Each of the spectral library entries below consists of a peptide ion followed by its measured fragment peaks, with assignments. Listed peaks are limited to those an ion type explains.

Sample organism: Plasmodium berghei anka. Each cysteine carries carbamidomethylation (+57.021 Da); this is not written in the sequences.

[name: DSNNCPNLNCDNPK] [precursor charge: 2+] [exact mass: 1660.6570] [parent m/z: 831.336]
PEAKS
212.103 : 3 PN internal
229.093 : 4 NN internal
244.166 : 10 y2
275.081 : 3 NC internal
299.099 : 4 b3-H2O
358.209 : 5 y3
389.124 : 3 NNC internal
413.141 : 4 b4-H2O
414.126 : 7 b4-NH3
431.152 : 17 b4
473.236 : 3 y4
536.249 : 5 y9 2+
573.173 : 2 b5-H2O
574.157 : 4 b5-NH3
591.183 : 15 b5
616.263 : 3 y10 2+
633.267 : 9 y5
714.289 : 4 PNLNCD internal
747.310 : 19 y6
860.394 : 10 y7
974.437 : 7 y8
1053.478 : 2 y9-H2O
1054.464 : 10 y9-NH3
1071.489 : 100 y9
1214.496 : 2 y10-NH3
1231.520 : 14 y10
1345.561 : 4 y11
Chance of being right: 99%

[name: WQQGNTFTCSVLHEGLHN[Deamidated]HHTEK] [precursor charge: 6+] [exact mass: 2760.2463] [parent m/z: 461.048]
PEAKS
159.092 : 100 imm W
251.151 : 19 LH internal
262.086 : 28 TC internal
298.119 : 34 b2-NH3
315.145 : 35 b2
326.164 : 68 y5 2+
377.203 : 28 y3
408.692 : 21 y21 6+
443.203 : 31 b3
447.209 : 36 y11 3+
452.207 : 22 y7 2+
484.904 : 32 y12 3+
514.262 : 31 y4
546.938 : 35 y14 3+
592.775 : 19 y10-H2O 2+
600.282 : 45 y15 3+
601.781 : 20 y10 2+
651.321 : 73 y5
661.305 : 31 y11-H2O 2+
670.312 : 49 y11 2+
726.852 : 28 y12 2+
727.353 : 29 y12 2+ isotope
766.348 : 32 y6
819.901 : 23 y14 2+
Chance of being right: 99%

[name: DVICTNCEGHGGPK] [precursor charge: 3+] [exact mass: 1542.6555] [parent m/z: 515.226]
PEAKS
130.086 : 12 y1-NH3
133.043 : 12 imm C(cam)
147.113 : 17 y1
187.108 : 100 a2
215.102 : 32 b2
528.731 : 15 y10 2+
552.291 : 18 y6
600.232 : 26 y11-NH3 2+
608.746 : 32 y11 2+
665.289 : 20 y12 2+
681.333 : 18 y7
841.362 : 23 y8
955.408 : 30 y9
1056.452 : 29 y10
Chance of being right: 99%